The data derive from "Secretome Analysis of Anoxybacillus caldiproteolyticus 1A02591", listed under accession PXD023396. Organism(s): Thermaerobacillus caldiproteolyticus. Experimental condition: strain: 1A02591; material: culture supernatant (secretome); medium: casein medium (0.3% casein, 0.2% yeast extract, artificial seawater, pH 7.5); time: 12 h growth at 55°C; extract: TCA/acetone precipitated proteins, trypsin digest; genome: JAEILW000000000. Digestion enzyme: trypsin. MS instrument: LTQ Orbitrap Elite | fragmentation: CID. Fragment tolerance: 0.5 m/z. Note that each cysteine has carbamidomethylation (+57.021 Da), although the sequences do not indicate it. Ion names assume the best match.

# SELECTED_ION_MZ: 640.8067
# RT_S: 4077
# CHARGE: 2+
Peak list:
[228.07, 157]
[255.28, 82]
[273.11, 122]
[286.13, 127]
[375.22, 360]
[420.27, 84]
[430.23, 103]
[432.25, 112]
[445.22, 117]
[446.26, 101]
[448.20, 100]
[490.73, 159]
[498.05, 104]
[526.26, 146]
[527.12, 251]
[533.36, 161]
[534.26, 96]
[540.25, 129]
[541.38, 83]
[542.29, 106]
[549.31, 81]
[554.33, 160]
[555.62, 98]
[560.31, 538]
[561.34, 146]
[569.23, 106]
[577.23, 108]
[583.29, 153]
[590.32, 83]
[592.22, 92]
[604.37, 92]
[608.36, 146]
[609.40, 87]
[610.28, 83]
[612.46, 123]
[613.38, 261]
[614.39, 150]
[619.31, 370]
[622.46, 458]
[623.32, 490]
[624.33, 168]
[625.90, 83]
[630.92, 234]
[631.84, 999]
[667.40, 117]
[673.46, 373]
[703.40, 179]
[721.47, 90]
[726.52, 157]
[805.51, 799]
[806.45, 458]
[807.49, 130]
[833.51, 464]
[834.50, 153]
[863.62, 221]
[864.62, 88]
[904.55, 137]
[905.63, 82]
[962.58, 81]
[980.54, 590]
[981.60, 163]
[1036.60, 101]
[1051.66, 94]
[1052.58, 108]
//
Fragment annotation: a5 (420.27) | b5-H2O (430.23) | y5 (445.22) | b5 (448.20) | y6 (560.31) | y6 13C (561.34) | b6-H2O (590.32) | b6 (608.36) | y12++ (612.46) | p-H2O++ (631.84) | y7 (673.46) | b7-H2O (703.40) | b7 (721.47) | y8 (833.51) | y8 13C (834.50) | y9 (980.54) | y9 13C (981.60)
Top candidate: GSGVFCLN(deam)GAAAR
Certainty: good
Modifications: deamidation on N8; Precursor mass error: +0.7 ppm; Matched intensity: 35%; Bonds covered: 6 of 12; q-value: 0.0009